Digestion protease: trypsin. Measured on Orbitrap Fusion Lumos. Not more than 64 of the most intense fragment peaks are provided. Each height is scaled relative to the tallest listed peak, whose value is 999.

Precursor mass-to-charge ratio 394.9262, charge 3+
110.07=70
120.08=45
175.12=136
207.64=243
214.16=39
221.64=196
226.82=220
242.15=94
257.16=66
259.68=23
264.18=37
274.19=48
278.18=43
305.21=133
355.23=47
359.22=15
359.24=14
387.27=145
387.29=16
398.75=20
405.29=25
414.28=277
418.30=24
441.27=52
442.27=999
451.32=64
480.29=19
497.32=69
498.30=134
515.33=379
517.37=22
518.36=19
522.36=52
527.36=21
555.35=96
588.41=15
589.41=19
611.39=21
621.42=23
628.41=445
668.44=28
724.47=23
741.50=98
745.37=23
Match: [TMTpro]-HILQIVR, probability 0.50; else [TMTpro]-HLLQIVR, probability 0.50
Marked peaks, taking the likeliest candidate: 442.27 is b1; 628.41 is y5; 515.33 is y4; 414.28 is a1; 221.64 is b1 2+; 387.27 is y3; 175.12 is y1; 498.30 is y4-NH3; 305.21 is tag ion; 741.50 is y6; 555.35 is b2; 242.15 is int. LQ; 110.07 is immonium H; 497.32 is y4-H2O; 257.16 is y2-NH3; 274.19 is y2; 355.23 is int. ILQ; 278.18 is b2 2+; 214.16 is int. LQ-CO; 668.44 is b3; 724.47 is y6-NH3; 527.36 is a2; 611.39 is y5-NH3; 398.75 is b4 2+